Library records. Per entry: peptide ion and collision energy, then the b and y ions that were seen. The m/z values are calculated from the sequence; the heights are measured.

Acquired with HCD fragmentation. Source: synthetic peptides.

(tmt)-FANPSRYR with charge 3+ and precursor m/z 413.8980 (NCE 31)
175.119	65	y1
247.645	3	y3++
338.182	27	y2
339.688	28	y5++
377.239	59	b1
396.709	7	y6++
432.228	25	y7++
448.276	80	b2
451.756	31	b6++
494.283	4	y3
562.319	100	b3
678.368	16	y5
746.403	4	b5
792.411	4	y6
863.448	6	y7

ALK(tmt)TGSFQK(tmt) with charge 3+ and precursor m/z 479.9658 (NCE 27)
185.128	12	b2
252.671	12	y2++
271.697	6	b3++
322.221	5	b4++
326.205	26	y3++
350.731	8	b5++
369.721	7	y4++
376.276	84	y1
394.247	12	b6++
448.756	7	y6++
467.782	7	b7++
504.334	100	y2
531.811	6	b8++
542.386	33	b3
627.385	45	y7++
643.434	9	b4
651.403	57	y3
700.456	18	b5
738.435	34	y4
787.488	23	b6
795.456	18	y5
896.504	9	y6
934.556	4	b7

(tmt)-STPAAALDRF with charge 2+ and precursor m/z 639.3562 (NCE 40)
166.086	7	y1
311.171	16	y5++
317.202	55	b1
322.187	100	y2
418.250	55	b2
437.214	6	y3
550.298	4	y4
556.817	15	b9++
586.340	40	b4
621.336	9	y5
657.377	58	b5
692.373	8	y6
728.414	58	b6
763.410	6	y7
841.498	10	b7
860.462	45	y8
956.525	24	b8
961.510	10	y9

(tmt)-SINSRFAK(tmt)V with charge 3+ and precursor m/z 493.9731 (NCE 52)
118.086	2	y1
317.202	100	b1
394.235	7	b5++
430.286	53	b2
475.344	25	y2
544.329	40	b3
546.381	22	y3
631.361	19	b4
693.450	10	y4
934.531	2	b6
1005.568	2	b7

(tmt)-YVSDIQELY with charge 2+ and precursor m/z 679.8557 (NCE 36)
182.081	6	y1
295.165	4	y2
393.234	6	b1
492.302	8	b2
579.334	4	b3
694.361	100	b4
807.445	35	b5
935.504	20	b6
1064.546	16	b7

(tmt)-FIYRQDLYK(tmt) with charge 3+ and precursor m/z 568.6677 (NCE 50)
376.276	53	y1
377.239	100	b1
384.229	4	y4++
405.247	6	b4++
469.276	2	b5++
490.323	65	b2
526.790	13	b6++
539.339	28	y2
652.423	14	y3
653.386	20	b3
767.450	9	y4
809.487	4	b4
1052.573	2	b6

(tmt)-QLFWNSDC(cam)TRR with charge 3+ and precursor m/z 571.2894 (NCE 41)
120.081	49	Imm-F
166.114	2	y2++
175.119	58	y1
216.638	3	y3++
296.653	48	y4++
331.220	3	y2
354.166	3	y5++
358.229	88	b1
397.682	4	y6++
432.268	2	y3
454.704	4	y7++
471.313	100	b2
547.743	6	y8++
592.298	8	y4
618.381	80	b3
621.278	5	y9++
677.820	7	y10++
707.325	2	y5
794.357	3	y6
804.461	10	b4
908.400	3	y7
918.503	4	b5
1094.480	1	y8
1120.562	5	b7
1241.548	1	y9
1381.641	2	b9